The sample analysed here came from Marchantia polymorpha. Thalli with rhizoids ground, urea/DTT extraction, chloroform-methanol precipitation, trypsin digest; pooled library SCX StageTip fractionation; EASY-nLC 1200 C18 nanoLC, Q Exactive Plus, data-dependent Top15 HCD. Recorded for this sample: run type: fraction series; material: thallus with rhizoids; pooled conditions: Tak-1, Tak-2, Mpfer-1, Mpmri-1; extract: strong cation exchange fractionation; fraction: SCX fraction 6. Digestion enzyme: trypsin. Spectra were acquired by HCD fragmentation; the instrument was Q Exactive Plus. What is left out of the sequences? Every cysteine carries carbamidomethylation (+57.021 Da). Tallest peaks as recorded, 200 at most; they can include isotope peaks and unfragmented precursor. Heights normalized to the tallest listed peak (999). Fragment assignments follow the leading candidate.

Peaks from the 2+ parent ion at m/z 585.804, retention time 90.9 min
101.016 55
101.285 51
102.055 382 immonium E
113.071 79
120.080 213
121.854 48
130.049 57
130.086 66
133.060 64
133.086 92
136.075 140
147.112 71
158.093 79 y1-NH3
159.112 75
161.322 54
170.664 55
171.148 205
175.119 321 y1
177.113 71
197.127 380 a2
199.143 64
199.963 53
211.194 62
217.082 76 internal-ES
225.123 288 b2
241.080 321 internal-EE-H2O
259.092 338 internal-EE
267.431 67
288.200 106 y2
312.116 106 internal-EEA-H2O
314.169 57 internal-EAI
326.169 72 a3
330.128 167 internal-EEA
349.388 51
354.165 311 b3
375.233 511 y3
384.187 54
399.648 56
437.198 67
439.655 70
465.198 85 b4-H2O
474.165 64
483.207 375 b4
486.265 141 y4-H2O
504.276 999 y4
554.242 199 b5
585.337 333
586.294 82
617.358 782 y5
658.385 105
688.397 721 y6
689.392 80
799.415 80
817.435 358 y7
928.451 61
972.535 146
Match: [Gln->pyro-Glu]-QLEEAIESLR
Reliability: 99%
Formula: C50H83N13O19
Calculated monoisotopic mass: 1169.5928 Da
Share of listed intensity explained: 71%
Protein match: TATA element modulatory factor 1 TATA binding domain-containing protein (AXG93_3017s1040, A0A176WHG9)
Protein positions: 687-696
Taxon: Marchantia polymorpha
Observed mass: 1169.593 Da